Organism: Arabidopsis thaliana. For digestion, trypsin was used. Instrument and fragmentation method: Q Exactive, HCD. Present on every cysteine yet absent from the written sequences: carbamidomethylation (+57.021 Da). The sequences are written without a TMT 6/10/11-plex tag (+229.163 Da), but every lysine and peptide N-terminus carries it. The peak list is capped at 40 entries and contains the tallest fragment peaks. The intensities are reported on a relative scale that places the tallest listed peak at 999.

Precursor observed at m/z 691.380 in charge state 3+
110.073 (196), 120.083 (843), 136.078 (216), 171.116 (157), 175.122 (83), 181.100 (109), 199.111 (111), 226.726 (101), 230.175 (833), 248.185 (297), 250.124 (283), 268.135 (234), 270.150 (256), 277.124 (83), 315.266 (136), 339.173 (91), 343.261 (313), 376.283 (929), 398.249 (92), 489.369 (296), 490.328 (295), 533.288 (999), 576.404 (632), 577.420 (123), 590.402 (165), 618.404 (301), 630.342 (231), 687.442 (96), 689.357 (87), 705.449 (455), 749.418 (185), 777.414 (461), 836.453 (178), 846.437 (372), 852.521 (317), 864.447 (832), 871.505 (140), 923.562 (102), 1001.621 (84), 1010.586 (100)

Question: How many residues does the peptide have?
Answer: Residue count: 15.

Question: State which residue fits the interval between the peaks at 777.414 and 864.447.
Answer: The distance between the peaks is 87.033, which fits the residue mass of serine (S), 87.032.

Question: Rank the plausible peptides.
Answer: STDPFSPTSAFESLK
Confidence in the match: 0.99

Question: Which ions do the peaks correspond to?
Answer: 120.083 imm(F), 171.116 internal-PT-CO, 181.100 internal-PT-H2O, 199.111 internal-PT, 230.175 whole tag, 277.124 internal-FE, 376.283 y1, 489.369 y2, 533.288 b3, 576.404 y3, 630.342 b4, 687.442 y4-H2O, 705.449 y4, 749.418 a5, 777.414 b5, 836.453 a6, 846.437 b6-H2O, 852.521 y5, 864.447 b6, 923.562 y6, 1010.586 y7

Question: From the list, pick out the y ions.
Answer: y1, y2, y3, y4, y5, y6 and y7.